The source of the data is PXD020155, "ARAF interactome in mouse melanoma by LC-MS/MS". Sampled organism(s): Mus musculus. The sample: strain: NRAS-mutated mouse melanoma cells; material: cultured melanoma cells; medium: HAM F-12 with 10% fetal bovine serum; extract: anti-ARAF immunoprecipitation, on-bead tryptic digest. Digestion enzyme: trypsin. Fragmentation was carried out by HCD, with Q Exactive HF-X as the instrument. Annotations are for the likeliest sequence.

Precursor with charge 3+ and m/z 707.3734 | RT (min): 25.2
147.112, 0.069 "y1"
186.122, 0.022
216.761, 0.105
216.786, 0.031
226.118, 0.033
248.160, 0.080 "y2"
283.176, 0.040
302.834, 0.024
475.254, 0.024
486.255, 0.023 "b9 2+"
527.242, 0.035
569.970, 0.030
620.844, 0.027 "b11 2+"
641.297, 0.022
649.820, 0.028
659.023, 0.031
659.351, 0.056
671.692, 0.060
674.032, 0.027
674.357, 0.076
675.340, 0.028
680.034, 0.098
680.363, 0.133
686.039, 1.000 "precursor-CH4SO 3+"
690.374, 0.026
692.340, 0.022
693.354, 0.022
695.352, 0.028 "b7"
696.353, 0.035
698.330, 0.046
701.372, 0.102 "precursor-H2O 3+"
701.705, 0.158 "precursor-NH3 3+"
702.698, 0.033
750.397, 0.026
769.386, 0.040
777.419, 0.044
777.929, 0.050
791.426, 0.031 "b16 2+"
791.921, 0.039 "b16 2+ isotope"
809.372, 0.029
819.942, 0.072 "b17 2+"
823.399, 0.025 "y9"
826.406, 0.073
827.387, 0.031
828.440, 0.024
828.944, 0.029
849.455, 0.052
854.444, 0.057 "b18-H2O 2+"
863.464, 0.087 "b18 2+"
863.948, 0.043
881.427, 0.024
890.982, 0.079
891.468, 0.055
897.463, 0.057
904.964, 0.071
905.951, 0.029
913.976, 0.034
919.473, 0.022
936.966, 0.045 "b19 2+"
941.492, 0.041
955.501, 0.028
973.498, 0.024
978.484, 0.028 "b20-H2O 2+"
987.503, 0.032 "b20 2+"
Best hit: AASTARHLYLRGGAGVGSM[Oxidation]TK
Estimated confidence: probable
Lower-ranked matches: -
Monoisotopic mass: 2119.0957 Da | Mass error: +1.3 ppm | Explained intensity: 49% | Cleavages seen: 9 of 20 | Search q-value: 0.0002 | From protein: Small ribosomal subunit protein eS19 (Rps19, Q9CZX8) | Location: 57-77 | Measured neutral mass: 2119.098 Da | Residues the ladder does not order: A1-H7, L8-Y9, L10-R11, G13-V16